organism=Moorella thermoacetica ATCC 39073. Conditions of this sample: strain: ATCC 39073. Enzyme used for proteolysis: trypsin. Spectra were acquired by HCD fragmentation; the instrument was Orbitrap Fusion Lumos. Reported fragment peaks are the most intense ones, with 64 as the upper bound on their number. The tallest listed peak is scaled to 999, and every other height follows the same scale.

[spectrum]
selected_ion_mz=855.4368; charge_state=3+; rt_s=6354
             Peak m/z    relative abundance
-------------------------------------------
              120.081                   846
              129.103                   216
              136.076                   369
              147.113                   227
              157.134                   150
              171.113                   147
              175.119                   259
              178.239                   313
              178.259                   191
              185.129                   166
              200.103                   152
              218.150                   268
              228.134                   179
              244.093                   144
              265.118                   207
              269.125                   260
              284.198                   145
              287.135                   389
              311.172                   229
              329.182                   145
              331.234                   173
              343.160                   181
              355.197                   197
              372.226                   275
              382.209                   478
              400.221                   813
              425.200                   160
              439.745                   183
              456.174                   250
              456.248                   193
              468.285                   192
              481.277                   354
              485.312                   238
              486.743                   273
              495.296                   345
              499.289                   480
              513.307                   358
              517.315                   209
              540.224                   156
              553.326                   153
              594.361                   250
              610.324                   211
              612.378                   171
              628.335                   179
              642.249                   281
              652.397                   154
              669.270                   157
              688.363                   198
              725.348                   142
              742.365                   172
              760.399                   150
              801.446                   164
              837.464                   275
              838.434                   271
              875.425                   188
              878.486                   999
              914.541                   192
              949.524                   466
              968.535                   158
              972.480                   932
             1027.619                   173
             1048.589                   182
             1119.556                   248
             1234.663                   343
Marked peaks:
- 175.119: y1
- 553.326: y5
- 652.397: y6
- 878.486: y8
- 439.745: y8++
- 949.524: y9
- 1048.589: y10
- 1234.663: y12
- 382.209: y7-H2O++
- 265.118: a2
- 200.103: int(GAA)
- 284.198: int(AVL)
- 136.076: immonium Y
Possible sequences:
- YEGPGAAVLEETLGEVAPEVLAGHR (90%)
Chemical formula: C113H178N30O38
Share of listed intensity explained: 24%
Bonds covered: 7 of 24
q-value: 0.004
Precursor neutral mass: 2563.289 Da